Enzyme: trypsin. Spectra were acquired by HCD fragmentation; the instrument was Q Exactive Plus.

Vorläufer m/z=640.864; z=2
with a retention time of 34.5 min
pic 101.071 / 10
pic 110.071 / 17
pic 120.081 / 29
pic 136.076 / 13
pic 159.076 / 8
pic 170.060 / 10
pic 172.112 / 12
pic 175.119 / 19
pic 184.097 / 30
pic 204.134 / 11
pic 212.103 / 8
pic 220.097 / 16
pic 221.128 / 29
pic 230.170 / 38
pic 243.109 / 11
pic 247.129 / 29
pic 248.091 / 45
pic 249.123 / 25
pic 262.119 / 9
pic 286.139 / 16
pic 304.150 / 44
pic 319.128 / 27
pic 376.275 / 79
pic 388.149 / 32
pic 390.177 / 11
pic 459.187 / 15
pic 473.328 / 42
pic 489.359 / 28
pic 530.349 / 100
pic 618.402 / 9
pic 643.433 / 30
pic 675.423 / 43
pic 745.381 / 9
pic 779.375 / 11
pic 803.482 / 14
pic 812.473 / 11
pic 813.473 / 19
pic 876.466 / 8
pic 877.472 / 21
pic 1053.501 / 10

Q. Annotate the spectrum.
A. {"101.071": "Q immonium", "120.081": "F immonium", "221.128": "a2", "230.170": "intact tag", "249.123": "b2", "376.275": "y1", "390.177": "int. FNQ", "473.328": "y2", "530.349": "y3", "643.433": "y4"}

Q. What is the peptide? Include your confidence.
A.
* TFFNQIGPK(+229.16) [0.99]

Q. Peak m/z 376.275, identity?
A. At m/z 376.275: y1, corresponding to the last residue (K), charge 1+.